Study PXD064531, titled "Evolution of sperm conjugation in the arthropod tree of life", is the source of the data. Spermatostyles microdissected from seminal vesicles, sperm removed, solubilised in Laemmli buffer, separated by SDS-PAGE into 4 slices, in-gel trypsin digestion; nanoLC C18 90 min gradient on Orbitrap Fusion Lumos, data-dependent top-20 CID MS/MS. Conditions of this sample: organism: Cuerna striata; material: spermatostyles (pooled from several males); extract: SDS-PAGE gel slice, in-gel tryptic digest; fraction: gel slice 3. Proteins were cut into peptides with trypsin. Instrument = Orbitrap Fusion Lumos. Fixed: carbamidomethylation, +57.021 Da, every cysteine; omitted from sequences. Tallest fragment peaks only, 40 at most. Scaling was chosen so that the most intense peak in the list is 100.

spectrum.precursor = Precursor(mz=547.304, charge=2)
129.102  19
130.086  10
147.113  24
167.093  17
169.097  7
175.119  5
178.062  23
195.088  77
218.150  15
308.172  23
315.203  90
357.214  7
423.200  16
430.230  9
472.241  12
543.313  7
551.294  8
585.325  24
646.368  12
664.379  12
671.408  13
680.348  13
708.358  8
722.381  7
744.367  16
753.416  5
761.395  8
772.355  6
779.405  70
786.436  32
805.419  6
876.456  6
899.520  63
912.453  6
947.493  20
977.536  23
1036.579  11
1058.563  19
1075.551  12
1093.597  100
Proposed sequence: GHLDKLDPAK (confidence 99%)
Modifications: none
Formula: C48H80N14O15
Share of listed intensity explained: 80%
Bonds covered: 9 of 9
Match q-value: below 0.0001
Observed mass: 1092.593 Da
Assigned peaks: 129.102 = y1-H2O | 130.086 = y1-NH3 | 147.113 = y1 | 167.093 = a2 | 169.097 = int. PA | 195.088 = b2 | 218.150 = y2 | 308.172 = b3 | 315.203 = y3 | 357.214 = int. LDK | 423.200 = b4 | 430.230 = y4 | 472.241 = int. DKLD | 543.313 = y5 | 551.294 = b5 | 646.368 = b6-H2O | 664.379 = b6 | 671.408 = y6 | 761.395 = b7-H2O | 779.405 = b7 | 786.436 = y7 | 876.456 = b8 | 899.520 = y8 | 947.493 = b9 | 1036.579 = y9 | 1093.597 = parent